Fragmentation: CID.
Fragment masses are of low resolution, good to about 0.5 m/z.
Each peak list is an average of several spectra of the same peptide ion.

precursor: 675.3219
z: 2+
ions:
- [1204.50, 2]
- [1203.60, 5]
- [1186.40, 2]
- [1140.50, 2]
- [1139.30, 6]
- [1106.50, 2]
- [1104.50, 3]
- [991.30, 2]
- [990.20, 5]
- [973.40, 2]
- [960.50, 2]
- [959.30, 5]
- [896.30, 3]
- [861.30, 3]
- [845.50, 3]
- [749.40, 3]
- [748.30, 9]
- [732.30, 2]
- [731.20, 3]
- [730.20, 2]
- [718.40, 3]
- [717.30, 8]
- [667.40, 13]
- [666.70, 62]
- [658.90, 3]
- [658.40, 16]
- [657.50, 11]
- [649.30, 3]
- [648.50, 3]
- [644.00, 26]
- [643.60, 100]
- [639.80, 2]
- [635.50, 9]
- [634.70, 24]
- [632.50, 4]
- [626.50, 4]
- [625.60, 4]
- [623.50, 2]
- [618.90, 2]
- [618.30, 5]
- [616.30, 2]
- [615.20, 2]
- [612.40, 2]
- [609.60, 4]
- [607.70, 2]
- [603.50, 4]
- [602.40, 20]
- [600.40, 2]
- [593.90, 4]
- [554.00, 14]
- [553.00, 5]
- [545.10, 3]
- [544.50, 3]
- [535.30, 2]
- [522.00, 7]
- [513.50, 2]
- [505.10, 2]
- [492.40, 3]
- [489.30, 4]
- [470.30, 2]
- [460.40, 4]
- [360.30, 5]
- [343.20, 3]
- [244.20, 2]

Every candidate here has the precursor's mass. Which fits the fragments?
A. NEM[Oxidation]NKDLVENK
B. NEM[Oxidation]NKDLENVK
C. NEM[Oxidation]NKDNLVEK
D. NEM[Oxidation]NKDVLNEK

B. Matches among the b and y ions: 15 for A, 17 for B, 11 for C and 12 for D.

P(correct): 99%
Fragment ions:
- 666.70: precursor-H2O++
- 602.40: y5
- 554.00: y9++
- 748.30: b6
- 717.30: y6
- 360.30: y3
- 1203.60: b10
- 618.30: y10++
- 603.50: y5 iso1
- 489.30: y4
- 731.20: b6-NH3
- 861.30: b7
- 845.50: y7
- 343.20: y3-NH3
- 1104.50: b9
- 718.40: y6 iso1
- 749.40: b6 iso1
- 973.40: b8-NH3
- 1204.50: b10 iso1
- 615.20: b5-H2O
- 1106.50: y9
- 732.30: b6-NH3 iso1